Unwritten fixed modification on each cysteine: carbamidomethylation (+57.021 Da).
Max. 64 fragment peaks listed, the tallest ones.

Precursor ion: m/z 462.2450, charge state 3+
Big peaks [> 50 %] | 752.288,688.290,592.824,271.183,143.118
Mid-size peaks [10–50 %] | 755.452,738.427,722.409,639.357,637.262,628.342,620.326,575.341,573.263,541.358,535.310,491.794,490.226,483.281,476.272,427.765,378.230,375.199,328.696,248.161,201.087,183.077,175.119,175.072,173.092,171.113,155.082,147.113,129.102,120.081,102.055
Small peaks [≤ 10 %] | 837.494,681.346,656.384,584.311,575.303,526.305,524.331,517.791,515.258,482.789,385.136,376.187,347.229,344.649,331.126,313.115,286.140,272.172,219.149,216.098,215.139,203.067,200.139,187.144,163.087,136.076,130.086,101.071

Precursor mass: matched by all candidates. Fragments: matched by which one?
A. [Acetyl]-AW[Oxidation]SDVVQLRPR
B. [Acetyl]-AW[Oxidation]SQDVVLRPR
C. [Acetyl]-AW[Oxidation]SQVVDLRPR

Answer C: [Acetyl]-AW[Oxidation]SQVVDLRPR. Matched ions (b and y): 6 for A, 7 for B and 11 for C.

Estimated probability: 0.90
What each peak is:
175.119	y1
272.172	y2
541.358	y4
271.183	y4 2+
656.384	y5
328.696	y5 2+
755.452	y6
378.230	y6 2+
427.765	y7 2+
491.794	y8 2+
535.310	y9 2+
524.331	y4-NH3
639.357	y5-NH3
738.427	y6-NH3
837.494	y7-NH3
482.789	y8-H2O 2+
483.281	y8-NH3 2+
526.305	y9-H2O 2+
101.071	Q immonium